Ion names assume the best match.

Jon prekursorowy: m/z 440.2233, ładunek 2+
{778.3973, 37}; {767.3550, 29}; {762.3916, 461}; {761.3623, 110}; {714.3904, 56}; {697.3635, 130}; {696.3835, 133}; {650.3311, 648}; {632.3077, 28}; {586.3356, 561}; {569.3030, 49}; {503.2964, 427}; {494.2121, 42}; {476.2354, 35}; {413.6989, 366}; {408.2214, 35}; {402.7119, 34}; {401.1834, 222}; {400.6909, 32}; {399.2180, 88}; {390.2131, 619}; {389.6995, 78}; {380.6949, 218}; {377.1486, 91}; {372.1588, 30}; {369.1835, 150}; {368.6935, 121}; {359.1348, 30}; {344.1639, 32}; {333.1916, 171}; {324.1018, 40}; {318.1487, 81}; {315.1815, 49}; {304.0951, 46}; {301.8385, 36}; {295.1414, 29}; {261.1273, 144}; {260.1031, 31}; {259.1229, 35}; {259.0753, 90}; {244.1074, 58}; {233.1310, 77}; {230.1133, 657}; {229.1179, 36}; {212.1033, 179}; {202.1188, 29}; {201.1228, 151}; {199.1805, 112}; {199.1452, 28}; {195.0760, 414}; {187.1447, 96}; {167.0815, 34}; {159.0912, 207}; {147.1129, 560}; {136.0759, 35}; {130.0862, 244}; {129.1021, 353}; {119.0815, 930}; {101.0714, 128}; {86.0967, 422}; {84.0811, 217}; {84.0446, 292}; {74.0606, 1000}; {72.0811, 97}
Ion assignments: y1 +K 147.11; y2 +W 333.19; y3 +G 390.21; y4 +L 503.30; y5 +M[Oxidation] 650.33; y6 +Q 778.40; y6(2+) 389.70; b2 +TQ 230.11; b3 +M[Oxidation] 377.15; y1-H2O 129.10; y1-NH3 130.09; y2-H2O 315.18; y5-CH4SO 586.34; y6-CH4SO 714.39; y6-NH3 761.36; b2-H2O 212.10; b3-H2O 359.13; a1 74.06; a2 202.12; p-CH4SO(2+) 408.22; int M[Oxidation]L-CO 233.13; int GW 244.11; int M[Oxidation]L 261.13; int M[Oxidation]LG 318.15; Imm-Q-NH3 84.04; Imm-K-NH3 84.08; Imm-L/I 86.10; Imm-Q 101.07; Imm-W 159.09
Likeliest peptide: TQM[Oxidation]LGWK
Assignment confidence: 0.99
Modifications: oxidation on M3; Formula: C39H62N10O11S; Bonds covered: 6 of 6; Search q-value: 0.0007; From protein: Uncharacterized protein (SMACR_00711, A0A8S8ZSX0); Position in protein: 59-65; Protein's organism: Sordaria macrospora; Peptide ends: one end was not made by the enzyme

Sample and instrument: Species: Sordaria macrospora. The sample: strain: R19027 (wild type); genotype: wild type; genome: PRJNA391581; material: mycelium; time: 7 days; medium: BMM liquid medium; method: trypsin digestion, pH 8. The protease used was trypsin.